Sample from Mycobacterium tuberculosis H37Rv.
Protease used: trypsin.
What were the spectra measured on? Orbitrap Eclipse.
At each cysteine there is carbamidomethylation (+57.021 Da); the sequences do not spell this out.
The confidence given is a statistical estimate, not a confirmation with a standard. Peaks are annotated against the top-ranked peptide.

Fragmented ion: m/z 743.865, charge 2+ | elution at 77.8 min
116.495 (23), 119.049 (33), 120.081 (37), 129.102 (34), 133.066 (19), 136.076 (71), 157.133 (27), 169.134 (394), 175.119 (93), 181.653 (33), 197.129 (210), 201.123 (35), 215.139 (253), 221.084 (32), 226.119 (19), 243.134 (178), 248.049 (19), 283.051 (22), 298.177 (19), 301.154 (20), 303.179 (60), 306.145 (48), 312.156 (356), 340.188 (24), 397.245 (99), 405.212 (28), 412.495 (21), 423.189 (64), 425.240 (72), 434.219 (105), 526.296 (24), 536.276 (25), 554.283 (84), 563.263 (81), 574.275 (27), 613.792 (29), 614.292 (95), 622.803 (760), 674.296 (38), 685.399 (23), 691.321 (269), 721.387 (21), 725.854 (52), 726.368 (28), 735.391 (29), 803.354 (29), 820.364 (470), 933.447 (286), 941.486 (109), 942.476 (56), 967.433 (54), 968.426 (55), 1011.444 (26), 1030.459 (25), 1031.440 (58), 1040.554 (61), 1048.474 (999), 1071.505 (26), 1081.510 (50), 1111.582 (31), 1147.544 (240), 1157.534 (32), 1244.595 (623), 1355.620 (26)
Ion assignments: y1 +R at 175.119, y2 +Q at 303.179, y3 +M at 434.219, y4 +E at 563.263, y5 +Q at 691.321, y6 +E at 820.364, y7 +I at 933.447, y8 +D at 1048.474, y9 +V at 1147.544, y9++ at 574.275, y10 +P at 1244.595, y10++ at 622.803, b2 +IE at 243.134, b3 +P at 340.188, b5 +VD at 554.283, y5-NH3 at 674.296, y8-H2O at 1030.459, y8-NH3 at 1031.440, y10-H2O++ at 613.792, y10-NH3++ at 614.292, y11-H2O at 1355.620, b5-H2O at 536.276, a2 at 215.139, int PV-CO at 169.134, int PV at 197.129, int PVD at 312.156, int PVDI at 425.240
Leading candidate: IEPVDIEQEMQR, 0.99
Theoretical neutral mass: 1485.7133 Da
Protein match: DNA gyrase subunit A (gyrA, P9WG47)
Protein positions: 15-26
Protein's organism: Mycobacterium tuberculosis
Measured neutral mass: 1485.715 Da